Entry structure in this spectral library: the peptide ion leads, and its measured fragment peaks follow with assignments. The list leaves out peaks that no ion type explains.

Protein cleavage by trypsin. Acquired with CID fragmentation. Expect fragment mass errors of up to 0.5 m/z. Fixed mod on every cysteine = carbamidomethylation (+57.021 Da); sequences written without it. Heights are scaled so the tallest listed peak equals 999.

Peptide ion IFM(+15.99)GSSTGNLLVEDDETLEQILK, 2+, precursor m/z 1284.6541
630.42 110 "y5"
743.59 57 "y6"
844.75 66 "y7"
911.58 82 "b9"
973.67 131 "y8"
1007.52 82 "b10-17"
1024.52 181 "b10"
1025.52 90 "b10+i"
1088.55 202 "y9"
1089.65 112 "y9+i"
1119.66 90 "b11-18"
1120.64 107 "b11-17"
1137.71 115 "b11"
1138.68 98 "b11+i"
1154.73 225 "y21(2+)"
1203.73 360 "y10"
1204.72 135 "y10+i"
1314.65 108 "y11-18"
1332.71 999 "y11"
1333.66 571 "y11+i"
1365.75 74 "b13"
1366.73 66 "b13+i"
1431.76 756 "y12"
1432.80 511 "y12+i"
1480.51 124 "b14"
1481.59 106 "b14+i"
1544.91 565 "y13"
1545.86 352 "y13+i"
1657.95 214 "y14"
1659.05 127 "y14+i"
1829.11 188 "y16"
1830.07 153 "y16+i"
Confidence: highly likely